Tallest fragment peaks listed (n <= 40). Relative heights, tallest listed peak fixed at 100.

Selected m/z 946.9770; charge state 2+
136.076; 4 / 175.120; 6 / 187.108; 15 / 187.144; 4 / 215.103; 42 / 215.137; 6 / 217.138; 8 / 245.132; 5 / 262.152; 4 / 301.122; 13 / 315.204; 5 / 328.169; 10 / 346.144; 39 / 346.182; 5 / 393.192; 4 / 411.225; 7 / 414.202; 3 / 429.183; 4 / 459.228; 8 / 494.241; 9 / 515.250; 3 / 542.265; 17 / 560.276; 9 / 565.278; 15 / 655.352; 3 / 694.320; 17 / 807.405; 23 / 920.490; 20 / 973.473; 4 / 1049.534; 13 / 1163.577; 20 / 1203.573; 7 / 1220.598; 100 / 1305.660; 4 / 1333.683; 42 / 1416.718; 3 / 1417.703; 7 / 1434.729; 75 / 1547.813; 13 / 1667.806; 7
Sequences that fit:
1. DVMITLGNEIIEATMSR | 99%
Chemical formula: C79H137N21O28S2; Calculated mass: 1891.9383 Da; Source protein: Inosamine-phosphate amidinotransferase 1 (strB1, A0ABY3ZDF8); Residues: 112-128; Precursor neutral mass: 1891.939 Da
Peak identities: 175.120 is y1 | 187.108 is a2 | 215.103 is b2 | 217.138 is int. MI-28 | 245.132 is int. MI | 262.152 is y2 | 328.169 is int. MIT-18 | 346.144 is b3 | 346.182 is int. MIT | 393.192 is y3 | 414.202 is int. LGNE | 459.228 is b4 | 494.241 is y4 | 542.265 is b5-18 | 560.276 is b5 | 565.278 is y5 | 655.352 is b6-18 | 694.320 is y6 | 807.405 is y7 | 920.490 is y8 | 973.473 is b9 | 1049.534 is y9 | 1163.577 is y10 | 1203.573 is y11-17 | 1220.598 is y11 | 1333.683 is y12 | 1416.718 is y13-18 | 1417.703 is y13-17 | 1434.729 is y13 | 1547.813 is y14

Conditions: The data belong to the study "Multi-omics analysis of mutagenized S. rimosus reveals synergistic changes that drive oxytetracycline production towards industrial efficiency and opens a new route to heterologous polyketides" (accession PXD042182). The sample was prepared from Streptomyces rimosus subsp. rimosus. Proteolytic enzyme: trypsin. The peptides were measured on Q Exactive HF. Peaks come from MaxQuant's processed lists, in which most multiply charged fragments are given as 1+.